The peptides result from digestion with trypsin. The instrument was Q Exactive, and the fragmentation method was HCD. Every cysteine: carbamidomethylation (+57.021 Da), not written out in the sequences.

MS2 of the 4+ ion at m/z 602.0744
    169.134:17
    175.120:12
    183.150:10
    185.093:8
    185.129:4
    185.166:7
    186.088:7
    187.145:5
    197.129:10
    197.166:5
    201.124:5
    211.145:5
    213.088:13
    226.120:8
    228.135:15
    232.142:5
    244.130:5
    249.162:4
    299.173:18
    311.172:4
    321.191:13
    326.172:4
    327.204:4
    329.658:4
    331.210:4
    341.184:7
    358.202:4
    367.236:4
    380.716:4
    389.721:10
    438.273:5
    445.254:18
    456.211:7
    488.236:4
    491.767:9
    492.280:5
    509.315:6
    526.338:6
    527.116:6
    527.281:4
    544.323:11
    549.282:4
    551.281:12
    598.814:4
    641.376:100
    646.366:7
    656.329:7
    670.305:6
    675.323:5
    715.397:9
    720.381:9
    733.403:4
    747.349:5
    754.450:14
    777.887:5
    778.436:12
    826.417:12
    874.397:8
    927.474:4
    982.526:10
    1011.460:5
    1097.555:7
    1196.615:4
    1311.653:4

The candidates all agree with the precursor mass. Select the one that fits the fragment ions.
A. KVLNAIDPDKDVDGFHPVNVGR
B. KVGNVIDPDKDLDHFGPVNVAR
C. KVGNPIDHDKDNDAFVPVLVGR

Candidate A. Matching the b and y ions to the spectrum gives 23 for A, 1 for B and 5 for C.

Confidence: 99%
Peak assignments: 641.376 -> y6, 299.173 -> int. LNA, 445.254 -> y4, 169.134 -> int. PV-CO, 228.135 -> int. LN, 754.450 -> b7, 213.088 -> int. DP, 321.191 -> y6 2+, 551.281 -> y15 3+, 826.417 -> y15 2+, 778.436 -> y7, 175.120 -> y1, 544.323 -> y5, 389.721 -> y7 2+, 197.129 -> int. PV, 982.526 -> y9, 720.381 -> y13 2+, 491.767 -> y9 2+, 185.093 -> int. DP-CO, 656.329 -> y12 2+, 341.184 -> int. PDK, 186.088 -> int. NA, 456.211 -> int. DPDK, 1097.555 -> y10, 670.305 -> int. PDKDVD, 509.315 -> b5-NH3, 526.338 -> b5, 211.145 -> b2-NH3, 438.273 -> b4-NH3, 244.130 -> int. DK, 232.142 -> y2, 777.887 -> y14 2+, 598.814 -> y11 2+, 1311.653 -> y12, 327.204 -> int. VLN, 311.172 -> int. PVN, 331.210 -> y3, 549.282 -> y10 2+, 1196.615 -> y11, 326.172 -> int. IDP, 185.129 -> int. AI